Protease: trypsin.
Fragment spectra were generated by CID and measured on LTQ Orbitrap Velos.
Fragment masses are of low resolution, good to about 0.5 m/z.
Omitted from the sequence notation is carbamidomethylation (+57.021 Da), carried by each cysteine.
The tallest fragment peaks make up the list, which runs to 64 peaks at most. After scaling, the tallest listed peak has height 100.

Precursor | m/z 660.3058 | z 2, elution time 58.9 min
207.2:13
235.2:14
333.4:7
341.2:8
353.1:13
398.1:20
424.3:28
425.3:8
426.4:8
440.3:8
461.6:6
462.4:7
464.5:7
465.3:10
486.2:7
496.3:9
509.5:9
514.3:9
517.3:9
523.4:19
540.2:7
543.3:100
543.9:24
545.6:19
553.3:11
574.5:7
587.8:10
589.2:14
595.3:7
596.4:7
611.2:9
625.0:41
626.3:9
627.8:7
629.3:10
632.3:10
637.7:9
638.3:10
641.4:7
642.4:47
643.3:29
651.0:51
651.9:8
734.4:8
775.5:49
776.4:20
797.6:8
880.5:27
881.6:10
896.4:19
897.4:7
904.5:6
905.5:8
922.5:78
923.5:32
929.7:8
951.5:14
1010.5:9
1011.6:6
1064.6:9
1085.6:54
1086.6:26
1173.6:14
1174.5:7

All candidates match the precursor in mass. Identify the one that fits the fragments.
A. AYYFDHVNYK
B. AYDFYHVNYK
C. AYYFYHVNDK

Pick A, AYYFDHVNYK. For the b and y ions, the match counts are 15 for A, 11 for B and 10 for C.

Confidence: 99%
Annotation: 207.2 (a2), 235.2 (b2), 398.1 (b3), 424.3 (y3), 425.3 (y3 iso1), 517.3 (a4), 523.4 (y4), 543.3 (y8++), 625.0 (y9++), 632.3 (a5), 651.0 (precursor-H2O++), 775.5 (y6), 776.4 (y6 iso1), 896.4 (b7), 897.4 (b7 iso1), 904.5 (y7-H2O), 905.5 (y7-NH3), 922.5 (y7), 923.5 (y7 iso1), 1010.5 (b8), 1011.6 (b8 iso1), 1085.6 (y8), 1086.6 (y8 iso1), 1173.6 (b9), 1174.5 (b9 iso1)